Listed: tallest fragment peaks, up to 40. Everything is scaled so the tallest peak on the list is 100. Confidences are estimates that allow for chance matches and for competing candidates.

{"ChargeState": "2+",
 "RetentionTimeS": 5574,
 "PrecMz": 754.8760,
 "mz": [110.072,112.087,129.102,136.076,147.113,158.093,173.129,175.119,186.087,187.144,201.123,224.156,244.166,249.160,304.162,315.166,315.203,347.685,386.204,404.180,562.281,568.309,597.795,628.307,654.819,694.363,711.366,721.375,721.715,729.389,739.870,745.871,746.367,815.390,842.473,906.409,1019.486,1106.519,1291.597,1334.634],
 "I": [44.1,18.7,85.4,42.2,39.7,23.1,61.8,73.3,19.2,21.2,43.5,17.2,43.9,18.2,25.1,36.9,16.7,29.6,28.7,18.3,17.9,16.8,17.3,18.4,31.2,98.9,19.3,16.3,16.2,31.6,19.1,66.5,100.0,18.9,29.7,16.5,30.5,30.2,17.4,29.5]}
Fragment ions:
112.087	Imm-R-NH3
158.093	y1-NH3
173.129	a2
175.119	y1
186.087	int. NA
201.123	b2
304.162	y2
315.166	b3
386.204	b4
562.281	y9(2+)
568.309	b6-H2O
597.795	y10(2+)
654.819	y11(2+)
694.363	y5
711.366	y12(2+)
745.871	p-H2O(2+)
746.367	p-NH3(2+)
815.390	b8
906.409	y7-NH3
1019.486	y8-NH3
1106.519	y9-NH3
1291.597	y11-NH3
1334.634	b12
Peptide candidates:
1) SLNASLNDSFRER | very high
Modified residues: none; Molecular formula: C62H101N21O23; Calculated monoisotopic mass: 1507.7379 Da; Intensity explained: 62%; Cleavages seen: 7 of 12; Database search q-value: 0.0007; Taxon: Drosophila melanogaster

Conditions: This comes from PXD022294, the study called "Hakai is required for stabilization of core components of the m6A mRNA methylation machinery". Material from Drosophila melanogaster was analysed. The sample: strain: S2R+; material: cells; genotype: control knockdown (lacZ dsRNA). Proteins were subjected to digestion with trypsin. Instrument and fragmentation method: Q Exactive Plus, HCD.